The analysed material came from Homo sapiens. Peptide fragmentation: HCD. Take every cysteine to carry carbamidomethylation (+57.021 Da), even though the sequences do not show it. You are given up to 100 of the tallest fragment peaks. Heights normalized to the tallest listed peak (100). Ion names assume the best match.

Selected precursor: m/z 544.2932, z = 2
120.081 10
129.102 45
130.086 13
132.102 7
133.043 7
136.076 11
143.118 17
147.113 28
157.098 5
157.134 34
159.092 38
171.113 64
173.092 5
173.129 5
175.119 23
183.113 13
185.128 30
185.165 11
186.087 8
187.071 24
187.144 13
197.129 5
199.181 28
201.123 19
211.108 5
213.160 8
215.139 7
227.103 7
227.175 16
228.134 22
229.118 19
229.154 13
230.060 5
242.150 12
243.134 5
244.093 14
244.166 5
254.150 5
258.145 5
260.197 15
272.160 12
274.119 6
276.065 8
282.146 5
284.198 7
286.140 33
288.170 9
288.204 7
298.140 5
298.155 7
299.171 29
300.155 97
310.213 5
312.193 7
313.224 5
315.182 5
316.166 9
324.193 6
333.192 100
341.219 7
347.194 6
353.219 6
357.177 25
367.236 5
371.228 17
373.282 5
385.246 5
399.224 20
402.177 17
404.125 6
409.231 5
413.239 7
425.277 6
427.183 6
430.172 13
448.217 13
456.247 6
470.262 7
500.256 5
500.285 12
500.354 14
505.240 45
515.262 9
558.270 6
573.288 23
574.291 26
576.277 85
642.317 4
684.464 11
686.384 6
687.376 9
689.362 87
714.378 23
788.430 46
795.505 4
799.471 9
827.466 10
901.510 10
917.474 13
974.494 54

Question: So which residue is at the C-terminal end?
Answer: Lysine, written K.

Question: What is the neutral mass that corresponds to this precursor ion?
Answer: Evaluating 2 × (m/z − 1.00728) gives 1086.572 Da.

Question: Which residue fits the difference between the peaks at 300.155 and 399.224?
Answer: With a residue mass of 99.068, valine (V) matches the gap of 99.069.

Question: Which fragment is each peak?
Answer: y1 (147.113), y2 (333.192), y3 (448.217), y4 (505.240), y5 (576.277), y6 (689.362), y7 (788.430), y8 (917.474), y9 (974.494), b2 (171.113), b3 (300.155), b4 (399.224), y1-H2O (129.102), y1-NH3 (130.086), y2-H2O (315.182), y2-NH3 (316.166), y5-H2O (558.270), b3-H2O (282.146), a2 (143.118), a3 (272.160), a4 (371.228), internal IA-CO (157.134), internal IA (185.128), internal VI-CO (185.165), internal GE (187.071), internal EV-CO (201.123), internal EV-H2O (211.108), internal VI (213.160), internal EV (229.118), internal IAG (242.150), internal AGD (244.093), internal VIA (284.198), internal GEV (286.140), internal VIAG (341.219), internal IAGD (357.177), internal EVIA (413.239), internal AGDW (430.172), imm. W (159.092)

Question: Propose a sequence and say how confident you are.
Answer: LGEVIAGDWK, 0.99

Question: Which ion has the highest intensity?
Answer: The ion observed at m/z 333.192 is y2. It represents the last 2 residues (WK), charge 1+.

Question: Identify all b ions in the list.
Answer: b2, b3 and b4.

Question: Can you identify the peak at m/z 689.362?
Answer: The ion y6 accounts for m/z 689.362: the last 6 residues (IAGDWK), charge 1+.